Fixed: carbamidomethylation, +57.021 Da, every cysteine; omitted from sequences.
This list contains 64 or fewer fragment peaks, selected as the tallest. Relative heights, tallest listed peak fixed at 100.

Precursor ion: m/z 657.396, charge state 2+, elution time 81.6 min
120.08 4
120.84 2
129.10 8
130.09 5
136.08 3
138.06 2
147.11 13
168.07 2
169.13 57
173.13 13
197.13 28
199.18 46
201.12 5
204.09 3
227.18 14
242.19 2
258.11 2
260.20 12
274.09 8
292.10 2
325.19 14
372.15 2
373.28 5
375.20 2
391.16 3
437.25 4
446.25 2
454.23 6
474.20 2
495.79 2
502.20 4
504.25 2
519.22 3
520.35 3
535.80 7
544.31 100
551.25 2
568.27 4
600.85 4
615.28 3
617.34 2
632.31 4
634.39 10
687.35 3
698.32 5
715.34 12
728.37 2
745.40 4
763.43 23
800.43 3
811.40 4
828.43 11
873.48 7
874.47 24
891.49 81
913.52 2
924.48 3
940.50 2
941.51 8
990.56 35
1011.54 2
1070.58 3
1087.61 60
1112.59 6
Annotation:
| m/z | ion |
|---|---|
| 147.11 | y(1) |
| 260.20 | y(2) |
| 373.28 | y(3) |
| 520.35 | y(4) |
| 634.39 | y(5) |
| 763.43 | y(6) |
| 891.49 | y(7) |
| 446.25 | y(7)++ |
| 990.56 | y(8) |
| 495.79 | y(8)++ |
| 1087.61 | y(9) |
| 544.31 | y(9)++ |
| 600.85 | y(10)++ |
| 227.18 | b(2) |
| 941.51 | b(8) |
| 129.10 | y(1)-H2O |
| 130.09 | y(1)-NH3 |
| 242.19 | y(2)-H2O |
| 873.48 | y(7)-H2O |
| 874.47 | y(7)-NH3 |
| 437.25 | y(7)-H2O++ |
| 1070.58 | y(9)-NH3 |
| 535.80 | y(9)-NH3++ |
| 924.48 | b(8)-NH3 |
| 199.18 | a(2) |
| 913.52 | a(8) |
| 169.13 | int PV-CO |
| 197.13 | int PV |
| 258.11 | int QE |
| 325.19 | int PVQ |
| 372.15 | int QEN |
| 375.20 | int NFL |
| 391.16 | int ENF |
| 454.23 | int PVQE |
| 504.25 | int ENFL |
| 519.22 | int QENF |
| 568.27 | int PVQEN |
| 715.34 | int PVQENF |
| 120.08 | Imm-F |
Potential peptides:
* LLPVQENFLLK - 0.99
Intensity explained: 86%
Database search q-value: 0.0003
Residues the ladder does not order: none

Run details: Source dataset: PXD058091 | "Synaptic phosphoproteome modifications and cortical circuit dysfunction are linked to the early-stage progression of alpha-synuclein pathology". The biological source of the sample is Mus musculus. Experimental condition: strain: C57; material: sensorimotor cortex homogenate; treatment: alpha-synuclein preformed fibrils; time: 3 months post-injection; extract: phosphopeptide enrichment (PolyMAC). The protease here was trypsin. Which instrument and fragmentation? Orbitrap Fusion Lumos and HCD.